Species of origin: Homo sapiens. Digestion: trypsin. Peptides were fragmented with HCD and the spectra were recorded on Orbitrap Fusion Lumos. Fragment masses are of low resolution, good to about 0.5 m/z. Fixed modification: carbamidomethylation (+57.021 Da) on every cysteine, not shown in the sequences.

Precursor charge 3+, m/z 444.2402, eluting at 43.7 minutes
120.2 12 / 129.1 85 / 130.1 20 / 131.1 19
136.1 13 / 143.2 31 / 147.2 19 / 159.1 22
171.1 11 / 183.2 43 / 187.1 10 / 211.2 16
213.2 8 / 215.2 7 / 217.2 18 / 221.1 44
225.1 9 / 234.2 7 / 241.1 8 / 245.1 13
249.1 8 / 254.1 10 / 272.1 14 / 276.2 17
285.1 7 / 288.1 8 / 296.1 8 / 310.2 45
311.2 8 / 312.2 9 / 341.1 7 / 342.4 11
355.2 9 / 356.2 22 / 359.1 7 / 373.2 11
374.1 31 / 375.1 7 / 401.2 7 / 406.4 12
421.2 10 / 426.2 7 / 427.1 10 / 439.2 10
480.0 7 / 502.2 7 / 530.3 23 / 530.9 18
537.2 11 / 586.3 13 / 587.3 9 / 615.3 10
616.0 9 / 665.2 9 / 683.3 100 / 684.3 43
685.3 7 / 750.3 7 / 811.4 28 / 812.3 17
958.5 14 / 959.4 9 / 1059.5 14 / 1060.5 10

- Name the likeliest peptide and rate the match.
  TGITFKPFEYK
Match probability: 99%
Not ruled out: none

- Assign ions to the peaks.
  * 120.2 = immonium F
* 129.1 = y1-18
* 136.1 = immonium Y
* 147.2 = y1
* 159.1 = b2
* 254.1 = b3-18
* 272.1 = b3
* 310.2 = y2
* 342.4 = y5^2+
* 355.2 = b4-18
* 373.2 = b4 or b7^2+
* 406.4 = y6^2+
* 421.2 = y3-18
* 439.2 = y3
* 480.0 = y7^2+
* 530.3 = y8^2+
* 586.3 = y4
* 615.3 = y10^2+
* 683.3 = y5
* 684.3 = y5 isotope
* 811.4 = y6
* 812.3 = y6 isotope
* 958.5 = y7
* 959.4 = y7 isotope
* 1059.5 = y8
* 1060.5 = y8 isotope

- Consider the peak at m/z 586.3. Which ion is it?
  It is y4 at m/z 586.3: the last 4 residues (FEYK), charge 1+.

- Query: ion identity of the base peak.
  m/z 683.3 is identified as y5, representing the last 5 residues (PFEYK), charge 1+.